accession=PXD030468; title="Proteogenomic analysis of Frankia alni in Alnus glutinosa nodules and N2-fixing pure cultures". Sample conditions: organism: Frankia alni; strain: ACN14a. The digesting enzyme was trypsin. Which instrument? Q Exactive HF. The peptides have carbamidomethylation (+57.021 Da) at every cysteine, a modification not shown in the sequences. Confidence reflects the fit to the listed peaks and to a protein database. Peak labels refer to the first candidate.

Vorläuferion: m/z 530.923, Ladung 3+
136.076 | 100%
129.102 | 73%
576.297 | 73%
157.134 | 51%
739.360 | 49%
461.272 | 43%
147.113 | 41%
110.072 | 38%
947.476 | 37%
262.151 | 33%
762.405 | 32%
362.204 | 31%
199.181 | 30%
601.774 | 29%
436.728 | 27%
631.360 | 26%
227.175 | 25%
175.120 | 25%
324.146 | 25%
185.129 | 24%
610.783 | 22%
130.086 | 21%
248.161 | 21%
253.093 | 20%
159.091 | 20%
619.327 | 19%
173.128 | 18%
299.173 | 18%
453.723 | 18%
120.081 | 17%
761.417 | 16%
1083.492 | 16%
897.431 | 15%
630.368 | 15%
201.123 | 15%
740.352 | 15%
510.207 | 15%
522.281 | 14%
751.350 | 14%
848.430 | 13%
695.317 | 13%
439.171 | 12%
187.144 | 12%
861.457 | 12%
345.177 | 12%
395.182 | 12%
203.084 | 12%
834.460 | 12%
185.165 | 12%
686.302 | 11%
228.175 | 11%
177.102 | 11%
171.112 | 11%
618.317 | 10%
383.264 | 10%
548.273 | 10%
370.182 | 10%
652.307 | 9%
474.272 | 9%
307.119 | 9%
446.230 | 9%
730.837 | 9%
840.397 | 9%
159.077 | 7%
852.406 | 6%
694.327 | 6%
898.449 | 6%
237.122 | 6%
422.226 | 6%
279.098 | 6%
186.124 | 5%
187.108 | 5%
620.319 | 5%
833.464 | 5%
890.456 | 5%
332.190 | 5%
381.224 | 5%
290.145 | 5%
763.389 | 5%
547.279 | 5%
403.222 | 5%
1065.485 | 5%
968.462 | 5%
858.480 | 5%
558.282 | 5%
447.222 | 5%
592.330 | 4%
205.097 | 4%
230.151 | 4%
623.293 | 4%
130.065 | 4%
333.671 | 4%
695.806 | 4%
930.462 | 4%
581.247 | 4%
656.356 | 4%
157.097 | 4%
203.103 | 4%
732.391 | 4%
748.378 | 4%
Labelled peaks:
147.113: y1 +K
248.161: y2 +T
362.204: y3 +N
461.272: y4 +V
576.297: y5 +D
739.360: y6 +Y
370.182: y6^2+
840.397: y7 +T
897.431: y8 +G
968.462: y9 +A
1083.492: y10 +D
610.783: y11^2+ +H
185.129: b2 +LA
623.293: b5 +WHD
694.327: b6 +A
751.350: b7 +G
852.406: b8 +T
129.102: y1-18
130.086: y1-17
230.151: y2-18
345.177: y3-17
558.282: y5-18
1065.485: y10-18
601.774: y11-18^2+
695.317: y12-17^2+
157.134: a2
159.077: internal-GT
253.093: internal-HD
279.098: internal-YD
324.146: internal-WH
395.182: internal-AWH
439.171: internal-WHD
510.207: internal-AWHD
110.072: H immonium
136.076: Y immonium
159.091: W immonium
Top candidate: LAWHDAGTYDVNTK (confidence 99%)
Elemental formula: C71H103N19O23
Bond coverage: 12 of 13
Neutral mass: 1589.747 Da
Order not fixed by the main ion series: L1-A2